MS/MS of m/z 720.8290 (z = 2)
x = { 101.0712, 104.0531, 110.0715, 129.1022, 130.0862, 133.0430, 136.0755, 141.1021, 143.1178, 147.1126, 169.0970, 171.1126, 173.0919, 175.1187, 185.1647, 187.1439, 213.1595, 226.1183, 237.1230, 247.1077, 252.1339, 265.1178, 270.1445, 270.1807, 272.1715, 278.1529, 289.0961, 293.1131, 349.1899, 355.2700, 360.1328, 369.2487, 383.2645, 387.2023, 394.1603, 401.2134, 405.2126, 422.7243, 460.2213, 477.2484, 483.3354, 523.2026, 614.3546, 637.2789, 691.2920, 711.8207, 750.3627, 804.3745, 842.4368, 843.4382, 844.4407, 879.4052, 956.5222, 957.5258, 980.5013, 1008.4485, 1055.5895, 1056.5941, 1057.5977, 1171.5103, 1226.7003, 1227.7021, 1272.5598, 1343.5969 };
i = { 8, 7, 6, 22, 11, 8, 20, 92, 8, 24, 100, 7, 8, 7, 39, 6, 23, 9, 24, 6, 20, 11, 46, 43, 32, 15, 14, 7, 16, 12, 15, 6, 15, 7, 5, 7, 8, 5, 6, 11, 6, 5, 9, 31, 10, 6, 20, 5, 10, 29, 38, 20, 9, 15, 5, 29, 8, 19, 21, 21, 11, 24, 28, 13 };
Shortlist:
1) PATYEEIC[+57.0215]QAMK: 99%
Mods: carbamidomethylation on C8
Molecular formula: C61H97N15O21S2
Calculated monoisotopic mass: 1439.6425 Da
Explained intensity: 61%
Bond coverage: 11 of 11
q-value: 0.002
From protein: Glyceraldehyde-3-phosphate dehydrogenase (gapA, L7VQV2)
Protein's organism: Thermoclostridium stercorarium
Fragment assignments: b2 at 169.0970, a2 at 141.1021, b3 at 270.1445, y5 at 637.2789, y8 at 1008.4485, y10 at 1272.5598, y1 at 147.1126, internal-TY-CO at 237.1230, y1-H2O at 129.1022, y9 at 1171.5103, y6 at 750.3627, y7 at 879.4052, b3-H2O at 252.1339, imm Y at 136.0755, y3 at 349.1899, internal-C[+57.0215]QA at 360.1328, y2 at 278.1529, internal-C[+57.0215]Q at 289.0961, y11 at 1343.5969, y1-NH3 at 130.0862, y4 at 477.2484, internal-TY at 265.1178, b6 at 691.2920, internal-AT at 173.0919, imm C(cam) at 133.0430, imm Q at 101.0712, internal-YE at 293.1131, imm M at 104.0531, precursor-H2O(2+) at 711.8207, y4-NH3 at 460.2213, internal-TY-H2O at 247.1077, b7 at 804.3745, internal-TYE at 394.1603, internal-TYEE at 523.2026

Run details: Experimental condition: organism: SEM1b microbial consortium (Ruminiclostridium thermocellum, Coprothermobacter proteolyticus, Methanothermobacter thermautotrophicus and others); material: cells from culture; medium: spruce cellulose medium; time: 13 h. The digest was prepared with trypsin. Spectra were acquired by HCD fragmentation; the instrument was Q Exactive.